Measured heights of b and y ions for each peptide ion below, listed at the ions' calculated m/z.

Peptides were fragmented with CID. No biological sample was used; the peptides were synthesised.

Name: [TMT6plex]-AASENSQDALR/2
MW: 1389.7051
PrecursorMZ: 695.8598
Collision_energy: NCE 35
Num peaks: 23
288.203 2 y2
301.207 15 b1
345.182 3 y6^2
359.240 70 y3
372.244 16 b2
402.204 7 y7^2
459.276 12 b3
466.725 1 y8^2
474.267 4 y4
545.760 3 y10^2
588.319 33 b4
602.326 4 y5
689.358 10 y6
702.362 12 b5
789.394 10 b6
803.401 25 y7
917.453 8 b7
932.443 7 y8
1019.475 25 y9
1032.479 100 b8
1090.512 33 y10
1103.517 23 b9
1216.601 25 b10

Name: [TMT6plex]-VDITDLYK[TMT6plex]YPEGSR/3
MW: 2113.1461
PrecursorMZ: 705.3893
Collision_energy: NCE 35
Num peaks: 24
262.151 1 y2
319.172 9 y3
329.239 13 b1
444.266 14 b2
448.215 2 y4
533.298 4 y7^2
545.268 4 y5
557.350 6 b3
614.830 9 y8^2
658.397 4 b4
671.372 100 y9^2
728.885 3 y10^2
773.424 34 b5
779.409 4 y11^2
785.450 15 b9^2
835.951 27 y12^2
886.508 6 b6
893.465 11 y13^2
898.498 26 b11^2
927.008 2 b12^2
970.524 18 b13^2
1049.572 3 b7
1065.589 2 y7
1557.811 1 y11

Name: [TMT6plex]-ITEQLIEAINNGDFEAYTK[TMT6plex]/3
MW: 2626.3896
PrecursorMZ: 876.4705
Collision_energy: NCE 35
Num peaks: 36
343.254 18 b1
376.276 100 y1
444.302 4 b2
477.323 75 y2
494.271 3 y6^2
551.785 3 y7^2
573.345 6 b3
580.295 3 y8^2
637.317 11 y9^2
640.387 81 y3
694.338 19 y10^2
701.403 19 b4
711.424 68 y4
750.880 10 y11^2
786.399 46 y12^2
814.487 35 b5
840.466 72 y5
850.920 26 y13^2
907.462 4 y14^2
927.571 46 b6
964.004 11 y15^2
987.535 32 y6
1028.033 7 y16^2
1056.614 42 b7
1092.555 4 y17^2
1102.562 14 y7
1127.651 74 b8
1159.583 19 y8
1240.735 82 b9
1273.626 7 y9
1354.778 15 b10
1387.669 12 y10
1468.821 7 b11
1500.753 1 y11
1571.790 3 y12
1640.869 3 b13

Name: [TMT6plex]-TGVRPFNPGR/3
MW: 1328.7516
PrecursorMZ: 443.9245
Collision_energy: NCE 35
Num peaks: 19
175.119 17 y1
232.140 2 y2
322.208 78 b4^2
329.193 28 y3
331.218 5 b1
344.182 17 y6^2
370.734 2 b5^2
388.239 16 b2
422.233 4 y7^2
471.767 3 y8^2
487.308 46 b3
500.278 13 y9^2
501.290 94 b7^2
549.817 8 b8^2
578.327 100 b9^2
590.305 10 y5
643.409 3 b4
687.357 75 y6
1001.573 2 b7

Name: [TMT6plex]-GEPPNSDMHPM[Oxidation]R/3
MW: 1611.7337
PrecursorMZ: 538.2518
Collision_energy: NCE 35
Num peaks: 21
175.119 10 y1
278.637 14 y4^2
344.157 57 y5^2
401.670 14 y6^2
416.234 100 b2
419.207 95 y3
445.186 57 y7^2
502.208 14 y8^2
513.287 52 b3
556.266 38 y4
597.774 67 b9^2
599.261 52 y10^2
610.340 10 b4
663.782 5 y11^2
687.307 19 y5
719.818 24 b11^2
724.383 19 b5
802.333 14 y6
889.365 10 y7
926.442 43 b7
1057.482 24 b8

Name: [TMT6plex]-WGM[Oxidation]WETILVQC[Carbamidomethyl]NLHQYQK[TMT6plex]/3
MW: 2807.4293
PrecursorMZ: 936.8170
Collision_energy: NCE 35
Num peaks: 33
376.276 64 y1
416.250 21 b1
466.761 29 y5^2
473.271 21 b2
504.334 29 y2
620.306 14 b3
660.340 21 y8^2
667.398 100 y3
724.369 14 y9^2
773.904 21 y10^2
795.456 86 y4
806.386 43 b4
830.446 29 y11^2
886.988 50 y12^2
1002.033 21 y14^2
1007.497 43 b14^2
1036.476 29 b6
1045.599 14 y6
1071.527 50 b15^2
1095.072 14 y15^2
1149.560 36 b7
1153.058 21 b16^2
1159.642 29 y7
1168.590 7 y16^2
1197.101 14 y17^2
1217.088 14 b17^2
1262.644 29 b8
1319.673 29 y8
1361.713 29 b9
1447.731 14 y9
1489.771 14 b10
1546.800 7 y10
1876.929 7 b13

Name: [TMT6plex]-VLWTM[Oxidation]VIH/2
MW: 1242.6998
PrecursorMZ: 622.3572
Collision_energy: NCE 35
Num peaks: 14
269.161 14 y2
329.239 6 b1
368.229 3 y3
442.323 10 b2
458.241 2 y7^2
515.265 4 y4
616.312 3 y5
628.402 5 b3
729.450 6 b4
802.392 3 y6
876.485 27 b5
915.476 9 y7
975.553 47 b6
1088.638 100 b7

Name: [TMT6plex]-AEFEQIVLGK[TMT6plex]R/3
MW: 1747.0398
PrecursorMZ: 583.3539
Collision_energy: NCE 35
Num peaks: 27
175.119 8 y1
295.203 3 y3^2
301.207 13 b1
351.745 9 y4^2
401.279 11 y5^2
430.250 53 b2
457.821 10 y6^2
521.850 82 y7^2
532.377 3 y2
577.318 26 b3
586.372 1 y8^2
589.398 18 y3
659.906 48 y9^2
702.482 29 y4
706.361 79 b4
724.427 58 y10^2
787.471 98 b10^2
801.551 26 y5
834.419 100 b5
914.635 8 y6
947.504 41 b6
1042.693 4 y7
1046.572 20 b7
1159.656 6 b8
1171.736 2 y8
1216.677 2 b9
1318.804 1 y9

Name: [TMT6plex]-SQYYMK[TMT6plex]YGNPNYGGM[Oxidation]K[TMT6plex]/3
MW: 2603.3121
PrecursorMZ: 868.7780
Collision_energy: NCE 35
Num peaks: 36
317.202 2 b1
376.276 9 y1
445.261 5 b2
506.260 4 y7^2
523.311 1 y2
563.282 1 y8^2
580.333 6 y3
608.324 6 b3
630.347 15 b6^2
637.354 11 y4
673.324 2 y10^2
711.878 21 b7^2
740.389 15 b8^2
771.387 7 b4
797.410 100 b9^2
800.417 8 y5
845.937 8 b10^2
851.953 13 y11^2
902.428 20 b5
914.460 3 y6
917.473 4 y12^2
984.490 22 b12^2
999.005 3 y13^2
1011.513 16 y7
1013.001 11 b13^2
1041.511 3 b14^2
1080.536 4 y14^2
1115.029 3 b15^2
1125.556 2 y8
1144.566 3 y15^2
1182.578 6 y9
1259.686 4 b6
1345.641 3 y10
1422.749 2 b7
1479.771 2 b8
1593.814 5 b9

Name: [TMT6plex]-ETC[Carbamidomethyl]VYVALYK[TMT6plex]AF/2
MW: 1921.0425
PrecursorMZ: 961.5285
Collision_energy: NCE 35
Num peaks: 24
359.213 8 b1
460.260 6 b2
520.821 1 y7^2
594.381 14 y3
602.352 2 y8^2
620.291 18 b3
719.360 25 b4
731.902 3 y10^2
757.445 23 y4
782.426 1 y11^2
843.470 100 b10^2
870.529 22 y5
878.989 69 b11^2
882.423 41 b5
941.566 33 y6
981.491 26 b6
1040.634 17 y7
1052.528 29 b7
1165.612 20 b8
1203.698 28 y8
1302.766 8 y9
1328.676 11 b9
1462.797 7 y10
1563.844 8 y11